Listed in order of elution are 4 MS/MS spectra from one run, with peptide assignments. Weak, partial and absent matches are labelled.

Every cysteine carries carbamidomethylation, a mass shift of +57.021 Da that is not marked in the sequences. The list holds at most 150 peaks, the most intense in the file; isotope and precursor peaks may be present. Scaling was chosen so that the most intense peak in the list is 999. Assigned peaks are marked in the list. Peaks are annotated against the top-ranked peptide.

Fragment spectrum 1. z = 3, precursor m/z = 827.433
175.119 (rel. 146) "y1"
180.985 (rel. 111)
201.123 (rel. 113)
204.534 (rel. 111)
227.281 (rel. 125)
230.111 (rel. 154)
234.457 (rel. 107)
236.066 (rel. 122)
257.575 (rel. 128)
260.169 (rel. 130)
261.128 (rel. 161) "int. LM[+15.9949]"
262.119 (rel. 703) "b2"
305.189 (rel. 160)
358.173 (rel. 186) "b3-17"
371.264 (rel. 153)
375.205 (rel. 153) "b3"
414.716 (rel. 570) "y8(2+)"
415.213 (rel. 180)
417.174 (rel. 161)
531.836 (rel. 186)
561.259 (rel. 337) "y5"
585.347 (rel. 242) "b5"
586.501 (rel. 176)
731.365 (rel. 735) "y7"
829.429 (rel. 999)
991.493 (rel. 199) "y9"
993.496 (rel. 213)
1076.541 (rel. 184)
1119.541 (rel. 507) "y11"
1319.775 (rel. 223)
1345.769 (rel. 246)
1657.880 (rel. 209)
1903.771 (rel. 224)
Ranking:
* FNLPILM[+15.9949]LIDTAGAYPGIGAEER picked at isotope +3 [fairly confident]
Modifications: oxidation on M7
Monoisotopic mass: 2476.2672 Da
Backbone bonds with an ion: 9 of 22
From protein: Acetyl-coenzyme A carboxylase carboxyl transferase subunit alpha (accA, A0AAD1DBA6)
Location: 143-165
Taxon: Helicobacter pylori

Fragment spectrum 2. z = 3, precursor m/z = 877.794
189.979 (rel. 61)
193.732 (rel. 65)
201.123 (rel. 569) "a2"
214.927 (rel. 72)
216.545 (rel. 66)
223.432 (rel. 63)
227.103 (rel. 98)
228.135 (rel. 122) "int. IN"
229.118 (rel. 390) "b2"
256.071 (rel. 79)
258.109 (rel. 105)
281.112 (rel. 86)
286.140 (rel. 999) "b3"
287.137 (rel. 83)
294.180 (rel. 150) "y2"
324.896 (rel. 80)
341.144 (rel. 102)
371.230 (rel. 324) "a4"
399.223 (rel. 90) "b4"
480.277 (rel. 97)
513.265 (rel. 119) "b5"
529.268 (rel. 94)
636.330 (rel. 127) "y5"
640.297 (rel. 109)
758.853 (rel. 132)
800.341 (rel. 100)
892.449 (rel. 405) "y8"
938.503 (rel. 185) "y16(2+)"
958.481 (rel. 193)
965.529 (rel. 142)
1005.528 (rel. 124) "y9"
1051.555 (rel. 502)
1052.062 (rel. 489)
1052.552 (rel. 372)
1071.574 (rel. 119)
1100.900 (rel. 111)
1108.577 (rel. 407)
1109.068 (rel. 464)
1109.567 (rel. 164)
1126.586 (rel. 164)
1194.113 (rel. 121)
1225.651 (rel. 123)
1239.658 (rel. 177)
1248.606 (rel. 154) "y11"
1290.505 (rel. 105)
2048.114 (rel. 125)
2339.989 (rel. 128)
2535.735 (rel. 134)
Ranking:
* DLGINLEWISKIENLNAALNDFK picked at isotope +1 [leaning]
* DLAINPEWISKIENLNAALNDFK picked at isotope +3 [doubtful]

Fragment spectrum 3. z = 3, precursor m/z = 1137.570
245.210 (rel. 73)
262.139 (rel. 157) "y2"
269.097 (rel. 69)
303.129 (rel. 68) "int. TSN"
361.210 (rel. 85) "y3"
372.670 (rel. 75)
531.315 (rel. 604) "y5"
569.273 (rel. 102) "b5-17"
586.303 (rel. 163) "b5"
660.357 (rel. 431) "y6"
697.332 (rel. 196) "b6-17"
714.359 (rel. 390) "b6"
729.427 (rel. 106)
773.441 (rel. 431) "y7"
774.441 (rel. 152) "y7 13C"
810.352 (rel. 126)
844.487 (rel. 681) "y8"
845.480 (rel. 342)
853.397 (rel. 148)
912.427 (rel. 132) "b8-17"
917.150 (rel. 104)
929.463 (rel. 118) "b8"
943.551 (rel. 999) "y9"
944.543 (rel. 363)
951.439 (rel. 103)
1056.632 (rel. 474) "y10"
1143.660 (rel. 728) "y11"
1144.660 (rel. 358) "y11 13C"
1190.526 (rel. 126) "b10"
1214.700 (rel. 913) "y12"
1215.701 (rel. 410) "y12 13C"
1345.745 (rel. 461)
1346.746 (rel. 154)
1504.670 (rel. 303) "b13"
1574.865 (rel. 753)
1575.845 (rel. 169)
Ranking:
* LMNNLQSQCTSNINSITQM[+15.9949]ASIVALEGLVDK picked at isotope +2 [fairly confident]
Modifications: oxidation on M19
Monoisotopic mass: 3407.6735 Da
Backbone bonds with an ion: 15 of 30

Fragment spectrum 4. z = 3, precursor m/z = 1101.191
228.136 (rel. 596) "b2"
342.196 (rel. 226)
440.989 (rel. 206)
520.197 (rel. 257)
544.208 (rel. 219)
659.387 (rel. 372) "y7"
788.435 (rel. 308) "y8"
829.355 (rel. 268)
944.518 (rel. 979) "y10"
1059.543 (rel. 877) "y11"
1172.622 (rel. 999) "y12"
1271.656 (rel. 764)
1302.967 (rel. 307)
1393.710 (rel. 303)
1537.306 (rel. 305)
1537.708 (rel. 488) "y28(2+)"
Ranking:
* NIECEDIEEIEAHAYDVVLN[+0.9840]GVELGGGSIR [tentative]

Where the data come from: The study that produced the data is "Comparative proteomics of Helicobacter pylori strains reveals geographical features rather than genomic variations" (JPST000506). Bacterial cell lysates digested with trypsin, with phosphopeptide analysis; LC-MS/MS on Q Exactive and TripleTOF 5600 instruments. Recorded for this sample: organism: Helicobacter pylori. The protein sample was treated with trypsin for digestion.